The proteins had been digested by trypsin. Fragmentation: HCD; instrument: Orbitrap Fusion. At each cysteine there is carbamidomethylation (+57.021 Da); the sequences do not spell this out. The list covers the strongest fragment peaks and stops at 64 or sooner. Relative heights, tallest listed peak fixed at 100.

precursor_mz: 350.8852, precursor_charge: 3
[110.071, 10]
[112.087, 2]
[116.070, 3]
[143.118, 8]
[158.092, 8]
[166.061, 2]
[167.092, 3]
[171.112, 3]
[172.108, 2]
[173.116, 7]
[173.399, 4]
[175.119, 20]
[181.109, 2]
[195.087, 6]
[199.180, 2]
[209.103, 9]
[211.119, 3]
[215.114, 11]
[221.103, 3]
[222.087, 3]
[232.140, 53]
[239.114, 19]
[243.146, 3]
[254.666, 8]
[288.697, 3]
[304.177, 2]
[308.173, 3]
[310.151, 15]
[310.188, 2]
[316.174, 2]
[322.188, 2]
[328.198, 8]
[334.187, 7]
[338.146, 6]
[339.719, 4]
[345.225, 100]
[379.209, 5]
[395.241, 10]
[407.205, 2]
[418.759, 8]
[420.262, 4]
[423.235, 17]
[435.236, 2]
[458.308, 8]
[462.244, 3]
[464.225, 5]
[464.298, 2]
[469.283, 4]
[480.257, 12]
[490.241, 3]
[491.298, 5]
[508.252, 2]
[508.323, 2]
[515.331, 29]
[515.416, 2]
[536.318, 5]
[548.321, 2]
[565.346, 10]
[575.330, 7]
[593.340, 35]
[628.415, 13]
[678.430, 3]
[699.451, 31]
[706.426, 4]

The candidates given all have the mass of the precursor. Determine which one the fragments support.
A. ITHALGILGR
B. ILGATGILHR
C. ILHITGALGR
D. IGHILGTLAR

Choose A, ITHALGILGR. Matched b and y ions by option: 14 for A, 2 for B, 6 for C and 4 for D.

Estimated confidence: almost certain, 99%
Fragment annotation:
110.071 immonium H
112.087 immonium R-NH3
143.118 int(LG-CO)
158.092 y(1)-NH3
171.112 int(LG)
173.116 y(3)^2
175.119 y(1)
181.109 int(HA-CO)
209.103 int(HA)
211.119 int(TH-CO)
215.114 y(2)-NH3
221.103 int(TH-H2O)
232.140 y(2)
239.114 int(TH)
310.151 int(THA)
322.188 int(HAL)
328.198 y(3)-NH3
334.187 b(3)-H2O
345.225 y(3)
379.209 int(HALG)
395.241 a(4)
418.759 y(8)^2
423.235 b(4)
458.308 y(4)
469.283 y(9)^2
508.323 a(5)
515.331 y(5)
536.318 b(5)
565.346 a(6)
575.330 b(6)-H2O
593.340 b(6)
628.415 y(6)
678.430 a(7)
699.451 y(7)
706.426 b(7)